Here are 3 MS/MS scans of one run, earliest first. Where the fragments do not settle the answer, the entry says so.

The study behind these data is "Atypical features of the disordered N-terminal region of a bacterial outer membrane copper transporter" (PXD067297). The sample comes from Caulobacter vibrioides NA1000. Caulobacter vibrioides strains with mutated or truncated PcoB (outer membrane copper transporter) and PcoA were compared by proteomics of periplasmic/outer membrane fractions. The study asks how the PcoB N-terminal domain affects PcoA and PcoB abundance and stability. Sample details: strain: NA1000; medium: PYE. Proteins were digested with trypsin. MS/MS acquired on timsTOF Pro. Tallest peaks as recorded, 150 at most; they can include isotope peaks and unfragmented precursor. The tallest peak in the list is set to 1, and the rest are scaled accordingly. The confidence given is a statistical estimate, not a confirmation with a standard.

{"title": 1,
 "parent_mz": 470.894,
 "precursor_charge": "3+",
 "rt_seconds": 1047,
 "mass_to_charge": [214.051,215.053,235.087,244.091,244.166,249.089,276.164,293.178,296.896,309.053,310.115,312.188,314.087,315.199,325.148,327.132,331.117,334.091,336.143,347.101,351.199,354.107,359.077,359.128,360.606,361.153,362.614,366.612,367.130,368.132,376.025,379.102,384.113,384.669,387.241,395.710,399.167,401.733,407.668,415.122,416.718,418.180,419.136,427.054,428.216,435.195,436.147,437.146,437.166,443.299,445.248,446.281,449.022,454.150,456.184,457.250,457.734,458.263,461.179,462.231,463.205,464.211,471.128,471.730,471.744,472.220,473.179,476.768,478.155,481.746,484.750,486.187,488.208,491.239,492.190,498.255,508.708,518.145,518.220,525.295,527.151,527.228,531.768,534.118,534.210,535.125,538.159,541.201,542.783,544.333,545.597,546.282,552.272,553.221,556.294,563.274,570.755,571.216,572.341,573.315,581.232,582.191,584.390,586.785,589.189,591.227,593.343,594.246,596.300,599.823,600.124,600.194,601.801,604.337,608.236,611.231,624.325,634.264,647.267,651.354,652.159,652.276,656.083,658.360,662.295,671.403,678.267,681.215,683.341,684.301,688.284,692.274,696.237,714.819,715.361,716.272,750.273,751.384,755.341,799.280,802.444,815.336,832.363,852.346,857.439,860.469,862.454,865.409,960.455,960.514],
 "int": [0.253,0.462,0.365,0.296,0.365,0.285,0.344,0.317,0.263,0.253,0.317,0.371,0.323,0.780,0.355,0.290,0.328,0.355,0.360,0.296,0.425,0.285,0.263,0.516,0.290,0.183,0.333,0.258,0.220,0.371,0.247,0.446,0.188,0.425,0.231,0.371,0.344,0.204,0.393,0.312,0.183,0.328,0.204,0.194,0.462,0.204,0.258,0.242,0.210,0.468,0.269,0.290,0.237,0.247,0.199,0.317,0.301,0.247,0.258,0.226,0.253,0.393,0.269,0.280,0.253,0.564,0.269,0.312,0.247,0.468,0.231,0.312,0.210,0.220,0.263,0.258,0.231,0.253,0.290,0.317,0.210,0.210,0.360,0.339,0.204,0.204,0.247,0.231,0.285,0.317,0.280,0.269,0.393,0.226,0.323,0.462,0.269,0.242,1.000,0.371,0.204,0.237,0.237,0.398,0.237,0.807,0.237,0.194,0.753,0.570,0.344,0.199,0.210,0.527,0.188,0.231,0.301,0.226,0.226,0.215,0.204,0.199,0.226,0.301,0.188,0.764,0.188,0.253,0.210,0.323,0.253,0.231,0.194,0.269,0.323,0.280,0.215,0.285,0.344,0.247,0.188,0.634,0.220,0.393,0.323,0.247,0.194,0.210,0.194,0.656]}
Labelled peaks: 315.20: y3, 443.30: y4, 572.34: y5, 671.40: y6, 802.44: y7, 401.73: y7²⁺, 960.51: y9, 546.28: y10²⁺, 534.21: b5-H2O, 591.23: b6-H2O
Proposed sequence: M[Oxidation]ATMTGMVEKPAK 65%; else MATM[Oxidation]TGMVEKPAK 25%
From protein: UTP--glucose-1-phosphate uridylyltransferase (CCNA_03752, A0A0H3CCD6) | Protein's organism: Caulobacter vibrioides

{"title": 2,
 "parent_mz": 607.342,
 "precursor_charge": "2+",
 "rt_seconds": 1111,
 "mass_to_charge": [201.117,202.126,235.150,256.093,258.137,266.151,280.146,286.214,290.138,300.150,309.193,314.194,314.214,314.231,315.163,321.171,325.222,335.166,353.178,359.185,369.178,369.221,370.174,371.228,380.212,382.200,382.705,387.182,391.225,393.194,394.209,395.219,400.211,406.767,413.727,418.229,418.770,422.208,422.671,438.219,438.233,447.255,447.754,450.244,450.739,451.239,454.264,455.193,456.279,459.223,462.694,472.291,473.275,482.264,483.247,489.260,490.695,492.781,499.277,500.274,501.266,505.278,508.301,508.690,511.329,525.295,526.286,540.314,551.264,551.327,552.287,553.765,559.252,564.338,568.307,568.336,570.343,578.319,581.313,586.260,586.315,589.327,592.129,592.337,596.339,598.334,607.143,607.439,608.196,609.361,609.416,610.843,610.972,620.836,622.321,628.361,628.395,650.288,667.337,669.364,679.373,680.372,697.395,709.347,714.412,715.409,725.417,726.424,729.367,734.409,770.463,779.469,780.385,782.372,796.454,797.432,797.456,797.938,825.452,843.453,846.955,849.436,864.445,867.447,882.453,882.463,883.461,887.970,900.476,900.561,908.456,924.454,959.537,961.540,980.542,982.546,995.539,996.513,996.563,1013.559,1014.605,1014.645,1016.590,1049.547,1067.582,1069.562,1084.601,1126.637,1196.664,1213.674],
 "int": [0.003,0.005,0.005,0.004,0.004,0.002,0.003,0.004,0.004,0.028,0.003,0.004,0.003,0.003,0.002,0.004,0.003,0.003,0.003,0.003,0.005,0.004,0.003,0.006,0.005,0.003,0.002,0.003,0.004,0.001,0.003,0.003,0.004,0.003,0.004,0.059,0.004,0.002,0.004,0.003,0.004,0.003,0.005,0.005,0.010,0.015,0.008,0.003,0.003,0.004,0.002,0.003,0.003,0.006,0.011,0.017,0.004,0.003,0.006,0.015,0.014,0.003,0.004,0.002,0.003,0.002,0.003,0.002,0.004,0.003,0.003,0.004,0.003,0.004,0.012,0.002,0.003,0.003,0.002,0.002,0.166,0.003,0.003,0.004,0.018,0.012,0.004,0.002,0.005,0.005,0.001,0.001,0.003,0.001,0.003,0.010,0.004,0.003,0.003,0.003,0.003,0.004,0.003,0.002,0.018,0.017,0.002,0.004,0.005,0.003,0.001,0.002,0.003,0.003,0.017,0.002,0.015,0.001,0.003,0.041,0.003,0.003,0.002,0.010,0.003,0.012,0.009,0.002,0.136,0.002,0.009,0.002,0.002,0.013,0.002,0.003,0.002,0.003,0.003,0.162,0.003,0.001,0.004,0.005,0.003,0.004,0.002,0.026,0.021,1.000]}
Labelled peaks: 418.23: y4, 489.26: y5, 586.32: y6, 714.41: y7, 843.45: y8, 900.48: y9, 450.74: y9²⁺, 1013.56: y10, 1126.64: y11, 371.23: b4, 500.27: b5, 628.36: b6, 725.42: b7, 796.45: b8, 447.26: b9²⁺, 980.54: b10, 568.31: y6-H2O, 825.45: y8-H2O, 882.46: y9-H2O, 995.54: y10-H2O, 482.26: b5-H2O, 286.21: a3, 598.33: precursor-H2O²⁺, 1213.67: precursor, 266.15: internal PAP, 315.16: internal GEK, 353.18: internal PAPS, 797.46: b8 M+1, 883.46: y9-H2O M+1
Proposed sequence: SLIGEKPAPSSK 99%
Molecular formula: C53H92N14O18 | Share of listed intensity explained: 78% | Cleavages seen: 10 of 11 | From protein: Thioredoxin (CCNA_00109, A0A0H3C5Z7) | Protein's organism: Caulobacter vibrioides

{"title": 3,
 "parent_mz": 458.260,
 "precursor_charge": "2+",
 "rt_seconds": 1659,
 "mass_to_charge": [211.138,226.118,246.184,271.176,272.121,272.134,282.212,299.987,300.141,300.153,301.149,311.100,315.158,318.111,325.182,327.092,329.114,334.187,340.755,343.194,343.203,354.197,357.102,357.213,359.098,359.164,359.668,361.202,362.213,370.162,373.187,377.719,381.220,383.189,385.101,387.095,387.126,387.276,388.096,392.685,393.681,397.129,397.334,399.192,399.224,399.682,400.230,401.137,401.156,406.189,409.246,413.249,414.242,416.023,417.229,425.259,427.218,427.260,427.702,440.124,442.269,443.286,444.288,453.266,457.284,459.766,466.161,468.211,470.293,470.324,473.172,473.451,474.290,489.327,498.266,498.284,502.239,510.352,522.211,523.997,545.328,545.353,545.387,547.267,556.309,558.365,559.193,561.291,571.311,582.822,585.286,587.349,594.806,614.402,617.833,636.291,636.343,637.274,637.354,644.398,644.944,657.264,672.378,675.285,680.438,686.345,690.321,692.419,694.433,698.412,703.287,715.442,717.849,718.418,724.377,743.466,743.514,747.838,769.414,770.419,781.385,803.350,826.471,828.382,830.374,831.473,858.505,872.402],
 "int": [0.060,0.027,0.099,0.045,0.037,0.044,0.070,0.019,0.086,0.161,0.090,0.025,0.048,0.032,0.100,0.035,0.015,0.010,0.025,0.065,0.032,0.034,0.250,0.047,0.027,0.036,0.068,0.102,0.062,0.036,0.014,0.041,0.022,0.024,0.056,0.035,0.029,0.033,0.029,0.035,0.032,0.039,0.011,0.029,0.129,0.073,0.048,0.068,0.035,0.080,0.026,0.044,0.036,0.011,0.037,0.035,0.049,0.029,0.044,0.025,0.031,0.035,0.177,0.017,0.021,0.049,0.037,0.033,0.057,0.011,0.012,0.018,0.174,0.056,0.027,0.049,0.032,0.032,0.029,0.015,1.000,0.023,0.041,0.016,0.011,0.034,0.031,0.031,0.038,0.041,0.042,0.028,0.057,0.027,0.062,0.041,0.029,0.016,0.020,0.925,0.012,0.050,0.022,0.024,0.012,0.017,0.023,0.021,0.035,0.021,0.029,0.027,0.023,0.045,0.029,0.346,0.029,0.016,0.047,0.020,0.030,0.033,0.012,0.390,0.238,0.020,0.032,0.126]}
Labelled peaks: 246.18: y2, 361.20: y3, 474.29: y4, 545.33: y5, 644.40: y6, 743.47: y7, 858.51: y8, 272.12: b3, 769.41: b8, 343.19: y3-H2O, 300.15: internal ALD, 399.22: internal VALD, 400.23: internal VALD M+1, 770.42: b8 M+1
Proposed sequence: GDVVALDVK 99%
Molecular formula: C40H70N10O14 | Share of listed intensity explained: 39% | Cleavages seen: 8 of 8 | From protein: Co-chaperonin GroES (groES, B8H164) | Protein's organism: Caulobacter vibrioides